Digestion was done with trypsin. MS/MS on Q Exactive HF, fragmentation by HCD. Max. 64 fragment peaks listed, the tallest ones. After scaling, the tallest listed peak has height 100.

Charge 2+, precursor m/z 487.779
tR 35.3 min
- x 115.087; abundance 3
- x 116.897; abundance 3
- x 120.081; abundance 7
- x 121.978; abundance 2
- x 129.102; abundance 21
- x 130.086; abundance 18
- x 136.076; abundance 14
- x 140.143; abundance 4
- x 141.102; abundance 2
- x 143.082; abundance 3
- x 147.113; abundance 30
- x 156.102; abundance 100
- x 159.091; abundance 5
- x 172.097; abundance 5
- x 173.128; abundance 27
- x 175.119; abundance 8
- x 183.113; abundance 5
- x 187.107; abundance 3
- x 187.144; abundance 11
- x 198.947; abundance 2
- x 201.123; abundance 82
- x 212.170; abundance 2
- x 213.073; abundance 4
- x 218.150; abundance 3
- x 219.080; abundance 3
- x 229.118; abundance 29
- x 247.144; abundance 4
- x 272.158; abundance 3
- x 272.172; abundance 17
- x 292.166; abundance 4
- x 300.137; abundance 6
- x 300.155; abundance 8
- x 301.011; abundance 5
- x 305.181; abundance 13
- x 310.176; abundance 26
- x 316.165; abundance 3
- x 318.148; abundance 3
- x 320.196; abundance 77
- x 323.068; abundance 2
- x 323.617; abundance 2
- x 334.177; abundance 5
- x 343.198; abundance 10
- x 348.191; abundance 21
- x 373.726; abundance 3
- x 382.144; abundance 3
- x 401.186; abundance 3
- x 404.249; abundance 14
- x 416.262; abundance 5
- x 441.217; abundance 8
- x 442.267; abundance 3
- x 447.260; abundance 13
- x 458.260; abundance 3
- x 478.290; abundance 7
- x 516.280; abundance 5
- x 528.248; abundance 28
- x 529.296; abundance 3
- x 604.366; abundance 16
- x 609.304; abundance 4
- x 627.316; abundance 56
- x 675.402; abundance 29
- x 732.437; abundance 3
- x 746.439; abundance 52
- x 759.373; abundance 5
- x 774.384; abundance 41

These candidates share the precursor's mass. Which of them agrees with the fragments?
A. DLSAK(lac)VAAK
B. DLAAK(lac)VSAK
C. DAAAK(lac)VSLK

Option: B; peptide: DLAAK(lac)VSAK. A count of matched b and y ions gives 5 for A, 10 for B and 1 for C.

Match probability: 90%
Peak labels:
| m/z | ion |
|---|---|
| 129.10 | y1-H2O |
| 130.09 | y1-NH3 |
| 147.11 | y1 |
| 201.12 | a2 |
| 218.15 | y2 |
| 229.12 | b2 |
| 272.16 | a3 |
| 300.16 | b3 |
| 305.18 | y3 |
| 343.20 | internal-AAK(lac) |
| 373.73 | y7++ |
| 404.25 | y4 |
| 442.27 | internal-AAK(lac)V |
| 458.26 | internal-AK(lac)VS |
| 604.37 | y5 |
| 675.40 | y6 |
| 746.44 | y7 |